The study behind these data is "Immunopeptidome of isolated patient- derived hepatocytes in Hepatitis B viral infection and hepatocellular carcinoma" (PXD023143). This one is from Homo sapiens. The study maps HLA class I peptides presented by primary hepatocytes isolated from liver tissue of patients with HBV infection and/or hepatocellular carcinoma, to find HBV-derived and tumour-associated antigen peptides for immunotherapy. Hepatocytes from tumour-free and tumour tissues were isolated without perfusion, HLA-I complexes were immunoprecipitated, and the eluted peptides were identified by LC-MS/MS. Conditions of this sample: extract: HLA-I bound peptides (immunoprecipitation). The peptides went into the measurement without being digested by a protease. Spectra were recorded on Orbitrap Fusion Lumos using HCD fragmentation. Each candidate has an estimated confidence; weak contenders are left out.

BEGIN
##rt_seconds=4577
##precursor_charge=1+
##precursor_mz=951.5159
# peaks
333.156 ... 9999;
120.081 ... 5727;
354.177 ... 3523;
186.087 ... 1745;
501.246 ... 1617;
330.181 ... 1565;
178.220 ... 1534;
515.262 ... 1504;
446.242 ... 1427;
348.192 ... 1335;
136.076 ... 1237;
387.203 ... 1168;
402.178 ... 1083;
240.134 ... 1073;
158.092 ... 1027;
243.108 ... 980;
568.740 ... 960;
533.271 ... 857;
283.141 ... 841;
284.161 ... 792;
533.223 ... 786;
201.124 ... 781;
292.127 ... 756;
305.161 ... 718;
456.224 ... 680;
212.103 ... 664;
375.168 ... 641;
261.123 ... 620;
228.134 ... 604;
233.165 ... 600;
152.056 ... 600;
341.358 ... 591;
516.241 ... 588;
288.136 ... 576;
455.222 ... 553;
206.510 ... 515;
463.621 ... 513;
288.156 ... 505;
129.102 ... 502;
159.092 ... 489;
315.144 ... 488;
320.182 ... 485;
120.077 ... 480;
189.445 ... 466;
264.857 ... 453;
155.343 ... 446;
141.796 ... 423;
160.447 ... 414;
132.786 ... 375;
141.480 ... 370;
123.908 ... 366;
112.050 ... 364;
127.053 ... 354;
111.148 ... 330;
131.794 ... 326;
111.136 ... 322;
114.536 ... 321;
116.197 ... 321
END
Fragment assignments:
320.182	y3+
186.087	b2+
333.156	b3+
446.242	b4+
533.271	b5+
201.124	y2-H2O+
515.262	b5-H2O+
516.241	b5-NH3+
158.092	a2+
305.161	a3+
288.156	internal SVT
330.181	internal FLS-H2O
348.192	internal FLS
120.081	Imm-F
Candidates, best first:
- NAFLSVTTV | 99%
Modifications: none; Molecular formula: C43H70N10O14; Backbone bonds with an ion: 5 of 8; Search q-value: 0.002; Organism: Homo sapiens; Observed mass: 950.509 Da